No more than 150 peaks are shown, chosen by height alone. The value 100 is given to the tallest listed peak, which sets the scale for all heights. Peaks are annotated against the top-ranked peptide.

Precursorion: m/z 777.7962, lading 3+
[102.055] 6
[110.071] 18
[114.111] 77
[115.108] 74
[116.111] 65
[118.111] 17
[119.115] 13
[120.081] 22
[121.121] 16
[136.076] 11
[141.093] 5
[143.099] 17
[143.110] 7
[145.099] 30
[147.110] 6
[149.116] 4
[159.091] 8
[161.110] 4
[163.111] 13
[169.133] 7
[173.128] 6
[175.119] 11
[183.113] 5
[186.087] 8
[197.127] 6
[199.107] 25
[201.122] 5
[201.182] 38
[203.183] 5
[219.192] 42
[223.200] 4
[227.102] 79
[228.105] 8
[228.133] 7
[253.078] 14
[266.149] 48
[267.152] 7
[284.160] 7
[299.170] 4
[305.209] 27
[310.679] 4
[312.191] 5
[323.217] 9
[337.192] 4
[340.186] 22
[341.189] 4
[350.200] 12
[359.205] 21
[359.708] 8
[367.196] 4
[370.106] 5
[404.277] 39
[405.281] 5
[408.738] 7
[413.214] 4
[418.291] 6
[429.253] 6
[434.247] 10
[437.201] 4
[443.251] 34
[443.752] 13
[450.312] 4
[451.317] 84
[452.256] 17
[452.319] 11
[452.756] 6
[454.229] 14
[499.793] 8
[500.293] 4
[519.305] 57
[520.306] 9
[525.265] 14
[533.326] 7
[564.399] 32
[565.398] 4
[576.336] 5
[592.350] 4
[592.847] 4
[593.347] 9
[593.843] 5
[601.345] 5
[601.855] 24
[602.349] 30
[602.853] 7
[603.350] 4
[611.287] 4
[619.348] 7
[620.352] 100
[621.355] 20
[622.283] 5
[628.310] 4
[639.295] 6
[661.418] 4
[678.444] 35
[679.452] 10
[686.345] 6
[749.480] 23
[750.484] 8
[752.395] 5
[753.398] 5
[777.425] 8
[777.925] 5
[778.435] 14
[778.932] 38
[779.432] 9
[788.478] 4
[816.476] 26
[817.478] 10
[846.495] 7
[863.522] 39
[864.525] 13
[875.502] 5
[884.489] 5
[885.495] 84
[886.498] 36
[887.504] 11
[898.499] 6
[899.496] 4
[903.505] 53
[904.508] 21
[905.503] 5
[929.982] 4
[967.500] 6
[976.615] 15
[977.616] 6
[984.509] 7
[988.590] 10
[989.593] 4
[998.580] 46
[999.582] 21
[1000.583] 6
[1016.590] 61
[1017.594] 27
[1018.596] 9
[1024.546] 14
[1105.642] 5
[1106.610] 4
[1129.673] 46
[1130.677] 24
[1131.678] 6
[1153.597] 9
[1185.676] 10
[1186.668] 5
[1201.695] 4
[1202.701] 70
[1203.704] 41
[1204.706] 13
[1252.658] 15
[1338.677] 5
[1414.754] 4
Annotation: 451.317 -> y1 | 564.399 -> y2 | 678.444 -> y3 | 749.480 -> y4 | 863.522 -> y5 | 976.615 -> y6 | 1105.642 -> y7 | 1202.701 -> y8 | 601.855 -> y8^2+ | 404.277 -> b1 | 519.305 -> b2 | 620.352 -> b3 | 816.476 -> b5 | 903.505 -> b6 | 1016.590 -> b7 | 1129.673 -> b8 | 661.418 -> y3-NH3 | 846.495 -> y5-NH3 | 1185.676 -> y8-NH3 | 593.347 -> y8-NH3^2+ | 602.349 -> b3-H2O | 885.495 -> b6-H2O | 998.580 -> b7-H2O | 788.478 -> a5 | 988.590 -> a7 | 169.133 -> PV-CO internal | 173.128 -> SL-CO internal | 183.113 -> SL-H2O internal | 186.087 -> NA internal | 197.127 -> PV internal | 199.107 -> TP internal | 201.122 -> SL internal | 227.102 -> PE internal | 228.133 -> IN internal | 266.149 -> PVS-H2O internal | 284.160 -> PVS internal | 299.170 -> INA internal | 340.186 -> IPE internal | 413.214 -> INAN internal | 454.229 -> PEIN internal | 525.265 -> PEINA internal | 102.055 -> imm(E) | 114.111 -> tag reporter | 115.108 -> tag reporter | 116.111 -> tag reporter | 118.111 -> tag reporter | 119.115 -> tag reporter | 121.121 -> tag reporter | 228.105 -> PE internal isotope | 267.152 -> PVS-H2O internal isotope | 341.189 -> IPE internal isotope | 405.281 -> b1 isotope | 452.319 -> y1 isotope | 520.306 -> b2 isotope | 565.398 -> y2 isotope | 603.350 -> b3-H2O isotope | 621.355 -> b3 isotope | 679.452 -> y3 isotope | 750.484 -> y4 isotope | 817.478 -> b5 isotope | 864.525 -> y5 isotope | 886.498 -> b6-H2O isotope | 887.504 -> b6-H2O 2nd isotope | 904.508 -> b6 isotope | 905.503 -> b6 2nd isotope | 977.616 -> y6 isotope | 989.593 -> a7 isotope | 999.582 -> b7-H2O isotope | 1000.583 -> b7-H2O 2nd isotope | 1017.594 -> b7 isotope | 1018.596 -> b7 2nd isotope | 1130.677 -> b8 isotope | 1131.678 -> b8 2nd isotope | 1203.704 -> y8 isotope | 1204.706 -> y8 2nd isotope
Suggested sequence: [iTRAQ8plex]-VDTPVSLIPEINANLK[iTRAQ8plex], probability 99%
Bonds covered: 14 of 15
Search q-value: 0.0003
From protein: Beta-1,3-glucan-binding protein (C7M84_011247, A0A3R7M1N6)
Position in protein: 175-190
Organism: Penaeus vannamei
Neutral mass: 2330.367 Da

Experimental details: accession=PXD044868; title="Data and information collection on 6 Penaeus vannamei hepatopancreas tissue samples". Sample origin: Penaeus vannamei. Experimental condition: material: hepatopancreas; treatment: white spot syndrome virus infection; time: 12 h post infection. Proteins were proteolysed with trypsin. The instrument in this experiment was Q Exactive HF.